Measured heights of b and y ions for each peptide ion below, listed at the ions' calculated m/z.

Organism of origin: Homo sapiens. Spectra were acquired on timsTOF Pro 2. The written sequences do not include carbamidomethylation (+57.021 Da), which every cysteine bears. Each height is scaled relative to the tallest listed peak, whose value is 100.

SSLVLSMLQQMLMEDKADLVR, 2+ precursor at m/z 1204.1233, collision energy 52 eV
816.46/100 <y7>
945.50/81 <y8>
1189.62/63 <y10>
1331.71/59 <b12>
701.43/57 <y6>
1448.72/41 <y12>
573.34/40 <y5>
1320.67/33 <y11>
387.22/19 <b4>
1076.54/17 <y9>
718.38/16 <b7>
1087.58/16 <b10>
1462.75/16 <b13>
1689.87/16 <y14>

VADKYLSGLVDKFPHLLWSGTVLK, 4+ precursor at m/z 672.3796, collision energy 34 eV
414.23/100 <b4>
474.26/97 <b9^2>
577.30/93 <b5>
947.52/92 <b9>
1046.59/87 <b10>
625.87/66 <y11^2>
260.20/63 <y2>
581.31/62 <b11^2>
835.95/60 <b15^2>
903.53/59 <y8>
690.38/58 <b6>
699.40/52 <y12^2>
1137.14/52 <y20^2>
790.45/50 <y7>
1016.61/48 <y9>
777.41/40 <b7>
718.89/35 <b13^2>
767.42/35 <b14^2>
870.50/30 <y15^2>
949.03/29 <b17^2>
1161.61/24 <b11>
517.33/22 <y5>
460.31/13 <y4>
604.37/12 <y6>
999.06/12 <y18^2>
1250.73/12 <y11>
763.45/11 <y13^2>
834.44/11 <b8>
892.49/11 <b16^2>

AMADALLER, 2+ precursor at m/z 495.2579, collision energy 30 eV
787.43/100 <y7>
530.33/99 <y4>
601.37/93 <y5>
716.39/53 <y6>
417.25/46 <y3>
304.16/21 <y2>

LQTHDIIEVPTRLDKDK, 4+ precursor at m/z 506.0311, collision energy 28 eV
595.28/100 <b5>
390.23/55 <y3>
262.14/51 <y2>
242.15/49 <b2>
600.83/49 <y10^2>
486.78/47 <y8^2>
1200.66/47 <y10>
505.26/42 <y4>
708.37/40 <b6>
972.55/38 <y8>
480.26/31 <b4>
875.49/31 <y7>
1071.62/26 <y9>
536.31/24 <y9^2>
618.35/24 <y5>
954.51/22 <y16^2>
657.37/15 <y11^2>
771.43/11 <y13^2>

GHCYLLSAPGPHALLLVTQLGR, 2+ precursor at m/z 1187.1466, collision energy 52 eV
831.38/100 <b7>
744.35/90 <b6>
1471.87/57 <y14>
902.42/47 <b8>
631.27/45 <b5>
518.18/20 <b4>
673.40/20 <y6>

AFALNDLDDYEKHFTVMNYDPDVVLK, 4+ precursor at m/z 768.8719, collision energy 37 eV
670.41/100 <y6>
219.11/72 <b2>
1062.99/54 <b18^2>
1062.55/41 <y9>
335.71/34 <y6^2>
290.15/33 <b3>
597.30/30 <y10^2>
458.33/29 <y4>
890.91/27 <b15^2>
359.27/26 <y3>
260.20/22 <y2>
517.28/17 <b5>
1193.59/17 <y10>
785.44/16 <y7>
948.50/16 <y8>
573.36/10 <y5>
632.30/8 <b6>
1540.77/8 <y13>
1267.55/7 <b11>

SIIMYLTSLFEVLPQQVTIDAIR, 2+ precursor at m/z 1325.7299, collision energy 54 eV
1510.82/100 <b13>
474.27/97 <y4>
1140.64/82 <y10>
288.20/77 <y2>
587.35/77 <y5>
314.21/43 <b3>
688.40/41 <y6>
1253.72/39 <y11>
721.40/16 <b6>
1022.56/16 <b9>

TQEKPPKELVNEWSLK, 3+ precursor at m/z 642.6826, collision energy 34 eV
405.23/100 <b7^2>
848.97/92 <y14^2>
260.20/84 <y2>
720.40/81 <y12^2>
359.16/78 <b3>
469.75/76 <b8^2>
988.55/73 <y8>
487.25/66 <b4>
809.45/64 <b7>
875.46/62 <y7>
533.31/59 <y4>
347.23/57 <y3>
575.83/53 <b10^2>
1117.59/53 <y9>
438.23/49 <y7^2>
776.39/43 <y6>
1439.79/41 <y12>
662.35/39 <y5>
230.11/35 <b2>
1342.74/35 <y11>
671.87/34 <y11^2>
790.41/34 <b13^2>
1051.58/30 <b9>
1150.65/28 <b10>
584.30/16 <b5>

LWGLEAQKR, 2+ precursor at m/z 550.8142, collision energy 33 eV
801.46/100 <y7>
987.54/83 <y8>
631.35/58 <y5>
357.19/39 <b3>
431.27/39 <y3>
502.31/29 <y4>
744.44/9 <y6>